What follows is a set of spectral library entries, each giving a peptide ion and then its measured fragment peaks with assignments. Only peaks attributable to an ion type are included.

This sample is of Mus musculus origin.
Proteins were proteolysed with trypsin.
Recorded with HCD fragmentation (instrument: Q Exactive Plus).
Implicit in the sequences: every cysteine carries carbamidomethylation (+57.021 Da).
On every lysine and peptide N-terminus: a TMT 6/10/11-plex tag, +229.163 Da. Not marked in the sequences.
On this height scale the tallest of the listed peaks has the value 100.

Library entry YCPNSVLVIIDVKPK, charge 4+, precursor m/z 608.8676
136.075 | 5 "immonium Y"
159.112 | 4 "int SV-CO"
185.164 | 32 "int VL-CO"
187.107 | 4 "int SV"
199.180 | 11 "int II-CO"
212.102 | 17 "int PN"
213.159 | 35 "int VL"
227.174 | 4 "int II"
229.118 | 3 "int ID"
230.169 | 75 "intact tag"
237.167 | 3 "y2²⁺"
281.123 | 10 "int PNS-H2O"
299.133 | 4 "int PNS"
312.227 | 3 "int VLV"
326.242 | 6 "int LVI"
342.201 | 6 "int IID"
365.237 | 3 "a1"
376.274 | 20 "y1"
393.232 | 18 "b1"
415.795 | 18 "y3²⁺"
441.271 | 4 "int VIID"
455.316 | 8 "y2-H2O"
457.331 | 7 "int VK"
465.329 | 86 "y4²⁺"
473.327 | 100 "y2"
522.843 | 49 "y5²⁺"
525.267 | 9 "a2"
553.262 | 69 "b2"
572.358 | 12 "int DVK"
579.384 | 65 "y6²⁺"
635.926 | 57 "y7²⁺"
685.459 | 38 "y8²⁺"
742.001 | 25 "y9²⁺"
764.356 | 17 "b4"
823.393 | 9 "a5"
830.583 | 5 "y3"
833.377 | 35 "b5-H2O"
851.387 | 37 "b5"
922.461 | 9 "a6"
929.652 | 3 "y4"
932.446 | 4 "b6-H2O"
933.436 | 5 "b6-NH3"
950.456 | 32 "b6"
1044.678 | 6 "y5"
1046.510 | 3 "b7-NH3"
1063.539 | 14 "b7"
1157.762 | 3 "y6"
1162.605 | 4 "b8"
Confidence in the match: 99%

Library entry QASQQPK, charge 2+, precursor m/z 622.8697
101.071 | 3 "immonium Q"
230.169 | 100 "intact tag"
330.232 | 21 "a1"
358.227 | 45 "b1"
376.274 | 14 "y1"
401.270 | 6 "a2"
415.192 | 2 "int ASQQ"
429.265 | 20 "b2"
473.327 | 92 "y2"
488.300 | 3 "a3"
498.286 | 3 "b3-H2O"
516.296 | 17 "b3"
583.373 | 5 "y3-H2O"
584.358 | 9 "y3-NH3"
601.385 | 7 "y3"
613.862 | 3 "precursor-H2O²⁺"
614.358 | 17 "precursor-NH3²⁺"
616.360 | 6 "a4"
626.343 | 4 "b4-H2O"
644.354 | 25 "b4"
712.416 | 4 "y4-NH3"
729.444 | 4 "y4"
744.417 | 12 "a5"
755.385 | 2 "b5-NH3"
772.412 | 36 "b5"
816.475 | 10 "y5"
887.513 | 16 "y6"
Confidence in the match: 99%

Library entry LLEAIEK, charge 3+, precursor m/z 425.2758
102.055 | 12 "immonium E"
215.138 | 4 "int LE-CO"
230.169 | 47 "intact tag"
243.133 | 2 "int LE"
244.157 | 10 "y2-H2O²⁺"
315.258 | 14 "a1"
343.253 | 39 "b1"
359.248 | 2 "y1-NH3"
376.274 | 63 "y1"
428.341 | 5 "a2"
456.337 | 38 "b2"
487.306 | 19 "y2-H2O"
505.316 | 95 "y2"
557.384 | 14 "a3"
585.379 | 100 "b3"
618.400 | 8 "y3"
628.421 | 10 "a4"
638.404 | 2 "b4-H2O"
656.416 | 52 "b4"
689.436 | 2 "y4"
769.498 | 2 "b5"
Confidence in the match: 98%

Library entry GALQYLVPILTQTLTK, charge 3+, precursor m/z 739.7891
101.071 | 6 "immonium Q"
136.075 | 62 "immonium Y"
183.149 | 69 "int PI-CO"
187.143 | 5 "int LT-CO"
197.128 | 6 "int VP"
211.143 | 69 "int PI"
212.102 | 8 "int TQ-H2O"
215.138 | 9 "int LT"
230.113 | 14 "int TQ"
230.169 | 30 "intact tag"
239.163 | 5 "y2²⁺"
249.158 | 2 "int YL-CO"
277.153 | 2 "int YL"
287.190 | 2 "b1"
310.211 | 3 "int LVP"
313.149 | 6 "int TQT-H2O"
324.227 | 21 "int PIL"
325.185 | 3 "int LTQ-H2O"
330.232 | 4 "a2"
331.160 | 5 "int TQT"
343.196 | 2 "int LTQ"
358.227 | 13 "b2"
376.274 | 51 "y1"
401.253 | 3 "y5-H2O²⁺"
425.274 | 9 "int PILT"
443.316 | 5 "a3"
459.311 | 4 "y2-H2O"
471.311 | 26 "b3"
477.321 | 82 "y2"
508.318 | 2 "y7-H2O²⁺"
553.333 | 3 "int PILTQ"
571.373 | 6 "a4"
572.394 | 3 "y3-H2O"
590.405 | 42 "y3"
599.369 | 98 "b4"
613.386 | 4 "y9-H2O²⁺"
673.441 | 3 "y4-H2O"
691.452 | 45 "y4"
734.436 | 16 "a5"
762.431 | 100 "b5"
801.501 | 5 "y5-H2O"
802.484 | 8 "y5-NH3"
819.510 | 15 "y5"
847.519 | 12 "a6"
875.514 | 93 "b6"
902.546 | 5 "y6-H2O"
920.556 | 24 "y6"
946.586 | 7 "a7"
974.582 | 66 "b7"
1015.634 | 2 "y7-H2O"
1033.640 | 10 "y7"
1184.723 | 5 "b9"
1225.772 | 7 "y9-H2O"
1226.759 | 4 "y9-NH3"
1243.776 | 17 "y9"
1297.800 | 2 "b10"
Confidence in the match: 99%